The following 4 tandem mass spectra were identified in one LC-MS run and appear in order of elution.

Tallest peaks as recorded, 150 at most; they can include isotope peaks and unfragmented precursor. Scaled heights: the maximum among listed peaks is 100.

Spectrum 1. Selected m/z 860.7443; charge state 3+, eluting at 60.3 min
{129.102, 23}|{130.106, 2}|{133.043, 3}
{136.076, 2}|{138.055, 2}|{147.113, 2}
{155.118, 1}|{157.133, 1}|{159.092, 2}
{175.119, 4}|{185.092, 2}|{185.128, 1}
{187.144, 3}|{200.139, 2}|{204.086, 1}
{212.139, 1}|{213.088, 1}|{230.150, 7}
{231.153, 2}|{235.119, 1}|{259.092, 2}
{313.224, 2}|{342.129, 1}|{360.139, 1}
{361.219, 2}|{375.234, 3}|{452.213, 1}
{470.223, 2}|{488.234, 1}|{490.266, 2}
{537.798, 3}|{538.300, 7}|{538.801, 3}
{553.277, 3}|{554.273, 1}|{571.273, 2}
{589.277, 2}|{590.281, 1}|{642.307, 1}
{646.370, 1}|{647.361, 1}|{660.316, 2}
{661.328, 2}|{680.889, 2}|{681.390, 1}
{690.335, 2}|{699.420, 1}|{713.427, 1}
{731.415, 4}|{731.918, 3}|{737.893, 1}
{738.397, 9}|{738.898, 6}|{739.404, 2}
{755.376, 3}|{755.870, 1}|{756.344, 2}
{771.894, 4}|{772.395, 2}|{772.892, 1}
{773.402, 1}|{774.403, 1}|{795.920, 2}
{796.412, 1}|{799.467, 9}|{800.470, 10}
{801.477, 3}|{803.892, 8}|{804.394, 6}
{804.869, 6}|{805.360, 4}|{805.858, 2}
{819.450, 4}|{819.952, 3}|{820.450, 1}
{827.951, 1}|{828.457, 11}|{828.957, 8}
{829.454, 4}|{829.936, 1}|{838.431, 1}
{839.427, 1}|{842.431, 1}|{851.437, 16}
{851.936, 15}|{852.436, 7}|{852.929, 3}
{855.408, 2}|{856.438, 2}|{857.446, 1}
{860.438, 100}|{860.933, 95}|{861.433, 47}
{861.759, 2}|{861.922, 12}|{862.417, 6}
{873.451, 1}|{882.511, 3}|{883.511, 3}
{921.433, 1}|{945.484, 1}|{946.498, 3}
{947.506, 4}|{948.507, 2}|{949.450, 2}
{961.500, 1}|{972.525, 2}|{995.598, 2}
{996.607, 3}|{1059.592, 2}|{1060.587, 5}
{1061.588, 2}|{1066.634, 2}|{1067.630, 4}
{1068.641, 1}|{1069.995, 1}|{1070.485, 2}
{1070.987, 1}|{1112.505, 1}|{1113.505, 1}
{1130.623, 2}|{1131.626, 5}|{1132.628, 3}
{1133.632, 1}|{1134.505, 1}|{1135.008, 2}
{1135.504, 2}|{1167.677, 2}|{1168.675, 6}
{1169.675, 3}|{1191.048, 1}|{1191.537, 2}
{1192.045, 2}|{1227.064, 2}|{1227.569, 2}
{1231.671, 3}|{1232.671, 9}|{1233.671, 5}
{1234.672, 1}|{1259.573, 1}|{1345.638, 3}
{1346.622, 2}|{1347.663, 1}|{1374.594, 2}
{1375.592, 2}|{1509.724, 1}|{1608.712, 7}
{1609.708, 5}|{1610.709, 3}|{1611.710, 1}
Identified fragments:
m/z 147.113: y(1) +K
m/z 553.277: y(4) +FQM
m/z 690.335: y(5) +H
m/z 949.450: y(7) +C[Carbamidomethyl]V
m/z 1112.505: y(8) +Y
m/z 1259.573: y(9) +F
m/z 1374.594: y(10) +D
m/z 756.344: y(11) 2+ +H
m/z 1608.712: y(12) +P
m/z 804.869: y(12) 2+
m/z 1069.995: y(17) 2+
m/z 1134.505: y(18) 2+ +E
m/z 1191.048: y(19) 2+ +I
m/z 200.139: b(2) +KA
m/z 313.224: b(3) +I
m/z 713.427: b(7)
m/z 873.451: b(8) +C[Carbamidomethyl]
m/z 972.525: b(9) +V
m/z 661.328: b(12) 2+ +PHD
m/z 129.102: y(1)-H2O
m/z 856.438: b(8)-NH3
m/z 133.043: immonium C(cam)
m/z 136.076: immonium Y
m/z 130.106: y(1)-H2O iso1
m/z 857.446: b(8)-NH3 iso1
m/z 1113.505: y(8) iso1
m/z 1135.008: y(18) 2+ iso1
m/z 1135.504: y(18) 2+ iso2
m/z 1375.592: y(10) iso1
m/z 1609.708: y(12) iso1
m/z 1610.709: y(12) iso2
m/z 1611.710: y(12) iso3
Candidate peptides:
  KAIETAVC[Carbamidomethyl]VPHDFYC[Carbamidomethyl]VHFQMK 90%
Molecular formula: C116H174N30O31S3
Share of listed intensity explained: 13%
Bond coverage: 14 of 20
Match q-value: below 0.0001
Protein match: Serpin peptidase inhibitor, clade G (C1 inhibitor), member 1 (serping1, A0A8C4IUI1)
Taxon: Dicentrarchus labrax

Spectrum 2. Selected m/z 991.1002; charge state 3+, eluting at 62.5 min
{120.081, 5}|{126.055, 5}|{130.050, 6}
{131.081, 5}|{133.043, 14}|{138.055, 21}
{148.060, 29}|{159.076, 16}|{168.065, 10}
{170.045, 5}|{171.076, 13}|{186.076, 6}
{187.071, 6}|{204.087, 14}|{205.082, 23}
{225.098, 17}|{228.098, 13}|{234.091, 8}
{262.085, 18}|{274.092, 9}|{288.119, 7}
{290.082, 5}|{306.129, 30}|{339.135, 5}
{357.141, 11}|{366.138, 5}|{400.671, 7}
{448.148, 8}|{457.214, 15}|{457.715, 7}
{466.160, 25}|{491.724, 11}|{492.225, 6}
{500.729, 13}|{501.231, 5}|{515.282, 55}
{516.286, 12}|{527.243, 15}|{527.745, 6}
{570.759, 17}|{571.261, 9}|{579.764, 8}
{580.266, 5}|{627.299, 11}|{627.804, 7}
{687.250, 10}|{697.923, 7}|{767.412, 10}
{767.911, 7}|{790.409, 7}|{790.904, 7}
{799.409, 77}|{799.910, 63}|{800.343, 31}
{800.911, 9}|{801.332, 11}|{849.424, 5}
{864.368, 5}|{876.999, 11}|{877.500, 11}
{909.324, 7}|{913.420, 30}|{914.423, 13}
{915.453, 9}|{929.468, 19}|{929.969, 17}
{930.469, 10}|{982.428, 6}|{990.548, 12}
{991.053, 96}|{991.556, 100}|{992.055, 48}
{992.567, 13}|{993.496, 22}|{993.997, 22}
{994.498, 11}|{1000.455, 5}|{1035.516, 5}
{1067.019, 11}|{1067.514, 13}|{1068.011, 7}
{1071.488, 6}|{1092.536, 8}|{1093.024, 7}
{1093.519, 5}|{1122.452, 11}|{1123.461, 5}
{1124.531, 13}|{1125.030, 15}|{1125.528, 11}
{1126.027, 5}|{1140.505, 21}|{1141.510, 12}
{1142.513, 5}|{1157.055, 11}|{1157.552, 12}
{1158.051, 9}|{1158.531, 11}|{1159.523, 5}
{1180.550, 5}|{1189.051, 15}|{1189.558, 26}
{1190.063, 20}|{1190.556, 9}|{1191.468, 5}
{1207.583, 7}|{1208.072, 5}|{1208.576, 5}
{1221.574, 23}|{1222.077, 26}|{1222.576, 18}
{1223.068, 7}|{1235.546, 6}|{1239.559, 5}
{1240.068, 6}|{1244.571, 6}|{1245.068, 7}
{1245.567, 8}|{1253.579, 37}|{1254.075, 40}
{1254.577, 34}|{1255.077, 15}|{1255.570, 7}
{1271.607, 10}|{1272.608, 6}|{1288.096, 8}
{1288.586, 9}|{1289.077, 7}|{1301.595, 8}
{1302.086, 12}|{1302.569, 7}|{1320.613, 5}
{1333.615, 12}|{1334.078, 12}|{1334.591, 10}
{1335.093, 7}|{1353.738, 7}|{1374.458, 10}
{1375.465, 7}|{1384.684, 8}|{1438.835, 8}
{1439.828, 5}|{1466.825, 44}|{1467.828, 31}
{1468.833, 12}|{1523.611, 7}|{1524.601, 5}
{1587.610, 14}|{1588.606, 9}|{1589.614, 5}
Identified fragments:
m/z 148.060: y(1) +E
m/z 205.082: y(2) +G
m/z 306.129: y(3) +T
m/z 466.160: y(4) +C[Carbamidomethyl]
m/z 1587.610: y(13)
m/z 225.098: b(2) +HS
m/z 687.250: b(7)
m/z 800.343: b(8) +L
m/z 400.671: b(8) 2+
m/z 913.420: b(9) +I
m/z 457.214: b(9) 2+
m/z 1000.455: b(10) +S
m/z 500.729: b(10) 2+
m/z 1071.488: b(11) +A
m/z 1158.531: b(12) +S
m/z 579.764: b(12) 2+
m/z 1271.607: b(13) +L
m/z 1384.684: b(14) +L
m/z 799.409: b(16) 2+ +GR
m/z 929.468: b(18) 2+ +PY
m/z 993.496: b(19) 2+ +Q
m/z 1067.019: b(20) 2+ +M[Oxidation]
m/z 1124.531: b(21) 2+ +D
m/z 1189.051: b(22) 2+ +E
m/z 1253.579: b(23) 2+ +E
m/z 130.050: y(1)-H2O
m/z 187.071: y(2)-H2O
m/z 288.119: y(3)-H2O
m/z 448.148: y(4)-H2O
m/z 1523.611: y(13)-CH4SO
m/z 849.424: b(9)-CH4SO
m/z 491.724: b(10)-H2O 2+
m/z 527.243: b(11)-H2O 2+
m/z 1140.505: b(12)-H2O
m/z 570.759: b(12)-H2O 2+
m/z 627.299: b(13)-H2O 2+
m/z 790.409: b(16)-H2O 2+
m/z 1244.571: b(23)-H2O 2+
m/z 131.081: int(SA-CO)
m/z 159.076: int(SA)
m/z 234.091: int(NM[Oxidation]-CO)
m/z 262.085: int(NM[Oxidation])
m/z 290.082: int(EC[Carbamidomethyl])
m/z 133.043: immonium C(cam)
m/z 457.715: b(9) 2+ iso1
m/z 492.225: b(10)-H2O 2+ iso1
m/z 501.231: b(10) 2+ iso1
m/z 527.745: b(11)-H2O 2+ iso1
m/z 571.261: b(12)-H2O 2+ iso1
m/z 580.266: b(12) 2+ iso1
m/z 627.804: b(13)-H2O 2+ iso1
m/z 790.904: b(16)-H2O 2+ iso1
m/z 799.910: b(16) 2+ iso1
m/z 914.423: b(9) iso1
m/z 929.969: b(18) 2+ iso1
m/z 930.469: b(18) 2+ iso2
m/z 993.997: b(19) 2+ iso1
m/z 994.498: b(19) 2+ iso2
m/z 1067.514: b(20) 2+ iso1
m/z 1068.011: b(20) 2+ iso2
m/z 1125.030: b(21) 2+ iso1
m/z 1125.528: b(21) 2+ iso2
m/z 1126.027: b(21) 2+ iso3
m/z 1141.510: b(12)-H2O iso1
m/z 1142.513: b(12)-H2O iso2
m/z 1189.558: b(22) 2+ iso1
m/z 1190.063: b(22) 2+ iso2
m/z 1190.556: b(22) 2+ iso3
m/z 1245.068: b(23)-H2O 2+ iso1
m/z 1245.567: b(23)-H2O 2+ iso2
m/z 1254.075: b(23) 2+ iso1
m/z 1254.577: b(23) 2+ iso2
m/z 1255.077: b(23) 2+ iso3
m/z 1272.608: b(13) iso1
m/z 1588.606: y(13) iso1
m/z 1589.614: y(13) iso2
Candidate peptides:
  HSNM[Oxidation]SGGLISASLLGRPYQM[Oxidation]DEEC[Carbamidomethyl]TGE 99%
Molecular formula: C120H191N35O47S3
Share of listed intensity explained: 53%
Bond coverage: 19 of 26
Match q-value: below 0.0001
Protein match: Biotinidase (A0A8C4ELY3)
Taxon: Dicentrarchus labrax

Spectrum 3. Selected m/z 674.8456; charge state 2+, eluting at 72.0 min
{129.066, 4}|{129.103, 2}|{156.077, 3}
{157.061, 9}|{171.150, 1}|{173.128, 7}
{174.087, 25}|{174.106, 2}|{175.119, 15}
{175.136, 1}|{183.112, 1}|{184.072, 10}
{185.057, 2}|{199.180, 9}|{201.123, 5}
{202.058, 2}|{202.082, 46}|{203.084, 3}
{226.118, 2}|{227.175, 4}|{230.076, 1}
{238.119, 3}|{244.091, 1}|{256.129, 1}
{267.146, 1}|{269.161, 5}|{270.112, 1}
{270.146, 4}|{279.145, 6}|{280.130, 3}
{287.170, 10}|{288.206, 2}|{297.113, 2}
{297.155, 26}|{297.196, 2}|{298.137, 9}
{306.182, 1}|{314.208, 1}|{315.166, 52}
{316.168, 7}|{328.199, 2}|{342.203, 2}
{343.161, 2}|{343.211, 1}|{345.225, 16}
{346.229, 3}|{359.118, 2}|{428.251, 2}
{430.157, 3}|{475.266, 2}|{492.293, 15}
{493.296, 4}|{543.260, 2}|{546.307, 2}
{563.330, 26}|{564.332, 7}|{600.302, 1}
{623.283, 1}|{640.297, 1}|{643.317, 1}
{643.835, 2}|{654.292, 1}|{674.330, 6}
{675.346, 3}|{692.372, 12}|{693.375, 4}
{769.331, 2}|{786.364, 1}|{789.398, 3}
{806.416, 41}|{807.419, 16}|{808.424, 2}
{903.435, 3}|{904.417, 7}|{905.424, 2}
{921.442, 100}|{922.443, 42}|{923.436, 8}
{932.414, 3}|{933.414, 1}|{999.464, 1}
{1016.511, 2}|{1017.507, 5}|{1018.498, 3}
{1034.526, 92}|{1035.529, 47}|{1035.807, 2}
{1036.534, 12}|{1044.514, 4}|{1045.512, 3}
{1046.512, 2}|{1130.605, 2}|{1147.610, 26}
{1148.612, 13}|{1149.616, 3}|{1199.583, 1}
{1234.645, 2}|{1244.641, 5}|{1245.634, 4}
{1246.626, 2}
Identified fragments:
m/z 175.119: y(1) +R
m/z 288.206: y(2) +L
m/z 345.225: y(3) +G
m/z 492.293: y(4) +F
m/z 563.330: y(5) +A
m/z 692.372: y(6) +E
m/z 806.416: y(7) +N
m/z 921.442: y(8) +D
m/z 1034.526: y(9) +L
m/z 1147.610: y(10) +L
m/z 1234.645: y(11) +S
m/z 202.082: b(2) +NS
m/z 315.166: b(3) +L
m/z 428.251: b(4) +L
m/z 786.364: b(7) +DNE
m/z 328.199: y(3)-NH3
m/z 475.266: y(4)-NH3
m/z 546.307: y(5)-NH3
m/z 903.435: y(8)-H2O
m/z 904.417: y(8)-NH3
m/z 1016.511: y(9)-H2O
m/z 1017.507: y(9)-NH3
m/z 184.072: b(2)-H2O
m/z 185.057: b(2)-NH3
m/z 297.155: b(3)-H2O
m/z 298.137: b(3)-NH3
m/z 640.297: b(6)-NH3
m/z 769.331: b(7)-NH3
m/z 174.087: a(2)
m/z 287.170: a(3)
m/z 173.128: int(SL-CO)
m/z 183.112: int(SL-H2O)
m/z 199.180: int(LL-CO)
m/z 201.123: int(SL)
m/z 227.175: int(LL)
m/z 230.076: int(DN)
m/z 244.091: int(NE)
m/z 314.208: int(SLL)
m/z 342.203: int(LLD)
m/z 343.161: int(LDN)
m/z 359.118: int(DNE)
m/z 430.157: int(DNEA)
m/z 203.084: b(2) iso1
m/z 316.168: b(3) iso1
m/z 346.229: y(3) iso1
m/z 493.296: y(4) iso1
m/z 564.332: y(5) iso1
m/z 693.375: y(6) iso1
m/z 807.419: y(7) iso1
m/z 808.424: y(7) iso2
m/z 905.424: y(8)-NH3 iso1
m/z 922.443: y(8) iso1
m/z 1035.529: y(9) iso1
m/z 1036.534: y(9) iso2
m/z 1148.612: y(10) iso1
m/z 1149.616: y(10) iso2
Candidate peptides:
  NSLLDNEAFGLR 99%
Molecular formula: C58H93N17O20
Share of listed intensity explained: 86%
Bond coverage: 11 of 11
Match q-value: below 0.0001
Protein match: B30.2/SPRY domain-containing protein (si:ch211-14a17.10, A0A8P4GA14)
Taxon: Dicentrarchus labrax

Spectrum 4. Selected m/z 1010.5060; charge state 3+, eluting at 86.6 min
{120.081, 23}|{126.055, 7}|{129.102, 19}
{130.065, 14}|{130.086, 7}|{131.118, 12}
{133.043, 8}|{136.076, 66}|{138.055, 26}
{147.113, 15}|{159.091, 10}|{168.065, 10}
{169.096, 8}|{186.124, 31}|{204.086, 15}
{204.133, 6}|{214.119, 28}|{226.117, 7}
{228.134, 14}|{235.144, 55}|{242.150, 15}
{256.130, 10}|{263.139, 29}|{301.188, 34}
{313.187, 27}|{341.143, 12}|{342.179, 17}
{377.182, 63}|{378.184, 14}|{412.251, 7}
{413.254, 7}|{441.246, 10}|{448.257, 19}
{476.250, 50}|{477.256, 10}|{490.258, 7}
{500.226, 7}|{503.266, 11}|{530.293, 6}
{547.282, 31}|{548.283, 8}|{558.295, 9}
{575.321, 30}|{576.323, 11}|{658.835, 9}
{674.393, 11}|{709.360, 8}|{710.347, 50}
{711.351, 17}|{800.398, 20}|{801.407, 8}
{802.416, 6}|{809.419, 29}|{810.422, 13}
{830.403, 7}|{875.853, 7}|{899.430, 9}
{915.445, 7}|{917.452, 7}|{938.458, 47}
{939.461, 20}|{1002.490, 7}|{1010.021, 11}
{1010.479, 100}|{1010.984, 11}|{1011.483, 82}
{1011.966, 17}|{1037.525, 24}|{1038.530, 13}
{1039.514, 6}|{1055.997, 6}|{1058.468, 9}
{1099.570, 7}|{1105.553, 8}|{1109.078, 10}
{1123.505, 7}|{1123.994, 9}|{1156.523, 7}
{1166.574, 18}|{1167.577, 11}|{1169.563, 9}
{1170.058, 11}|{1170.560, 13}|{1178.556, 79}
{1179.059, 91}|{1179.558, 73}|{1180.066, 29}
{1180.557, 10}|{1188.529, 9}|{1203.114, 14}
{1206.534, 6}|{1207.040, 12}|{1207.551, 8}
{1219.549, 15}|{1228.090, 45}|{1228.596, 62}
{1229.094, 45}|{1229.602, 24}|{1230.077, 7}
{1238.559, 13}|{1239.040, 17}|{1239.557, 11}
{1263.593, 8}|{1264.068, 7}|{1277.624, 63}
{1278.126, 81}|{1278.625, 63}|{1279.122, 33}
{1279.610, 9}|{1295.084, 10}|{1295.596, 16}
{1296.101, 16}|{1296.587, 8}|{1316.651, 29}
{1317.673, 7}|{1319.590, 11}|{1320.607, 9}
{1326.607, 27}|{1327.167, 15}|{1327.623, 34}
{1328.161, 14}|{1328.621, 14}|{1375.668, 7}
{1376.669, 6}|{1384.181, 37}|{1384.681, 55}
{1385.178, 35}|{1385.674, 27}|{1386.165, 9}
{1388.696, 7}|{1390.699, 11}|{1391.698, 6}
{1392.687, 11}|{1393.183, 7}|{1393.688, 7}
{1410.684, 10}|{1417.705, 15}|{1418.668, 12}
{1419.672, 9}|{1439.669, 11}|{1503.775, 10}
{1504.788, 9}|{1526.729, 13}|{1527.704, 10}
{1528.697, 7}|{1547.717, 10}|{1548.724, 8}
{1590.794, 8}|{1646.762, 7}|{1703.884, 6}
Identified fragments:
m/z 490.258: y(4)
m/z 547.282: y(5) +G
m/z 710.347: y(6) +Y
m/z 809.419: y(7) +V
m/z 938.458: y(8) +E
m/z 1037.525: y(9) +V
m/z 1166.574: y(10) +E
m/z 1326.607: y(11) +C[Carbamidomethyl]
m/z 1439.669: y(12) +L
m/z 1526.729: y(13) +S
m/z 1178.556: y(20) 2+
m/z 1228.090: y(21) 2+ +V
m/z 1277.624: y(22) 2+ +V
m/z 1327.167: y(23) 2+ +V
m/z 1384.181: y(24) 2+ +N
m/z 263.139: b(2) +YV
m/z 377.182: b(3) +N
m/z 476.250: b(4) +V
m/z 575.321: b(5) +V
m/z 674.393: b(6) +V
m/z 1390.699: b(12)
m/z 1503.775: b(13) +L
m/z 1703.884: b(15) +SL
m/z 1169.563: y(20)-H2O 2+
m/z 1375.668: y(24)-NH3 2+
m/z 558.295: b(5)-NH3
m/z 235.144: a(2)
m/z 448.257: a(4)
m/z 186.124: int(VN-CO)
m/z 214.119: int(VN)
m/z 313.187: int(VNV)
m/z 133.043: immonium C(cam)
m/z 136.076: immonium Y
m/z 378.184: b(3) iso1
m/z 477.256: b(4) iso1
m/z 548.283: y(5) iso1
m/z 576.323: b(5) iso1
m/z 711.351: y(6) iso1
m/z 810.422: y(7) iso1
m/z 939.461: y(8) iso1
m/z 1038.530: y(9) iso1
m/z 1167.577: y(10) iso1
m/z 1170.058: y(20)-H2O 2+ iso1
m/z 1170.560: y(20)-H2O 2+ iso2
m/z 1179.059: y(20) 2+ iso1
m/z 1179.558: y(20) 2+ iso2
m/z 1180.066: y(20) 2+ iso3
m/z 1228.596: y(21) 2+ iso1
m/z 1229.094: y(21) 2+ iso2
m/z 1229.602: y(21) 2+ iso3
m/z 1278.126: y(22) 2+ iso1
m/z 1278.625: y(22) 2+ iso2
m/z 1279.122: y(22) 2+ iso3
m/z 1384.681: y(24) 2+ iso1
m/z 1385.178: y(24) 2+ iso2
m/z 1385.674: y(24) 2+ iso3
m/z 1391.698: b(12) iso1
m/z 1504.788: b(13) iso1
Candidate peptides:
  YVNVVVPGRNEYLSLC[Carbamidomethyl]EVEVYGSRLD 99%
Molecular formula: C134H209N35O43S
Share of listed intensity explained: 60%
Bond coverage: 16 of 25
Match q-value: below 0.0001
Protein match: F5/8 type C domain-containing protein (LOC127367577, A0A8C4DJV4)
Taxon: Dicentrarchus labrax

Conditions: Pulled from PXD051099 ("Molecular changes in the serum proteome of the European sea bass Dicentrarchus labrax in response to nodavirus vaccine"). The sample was sourced from Dicentrarchus labrax. Experimental condition: material: blood serum. Peptides were produced with trypsin as the protease. Measured on Orbitrap Exploris 480.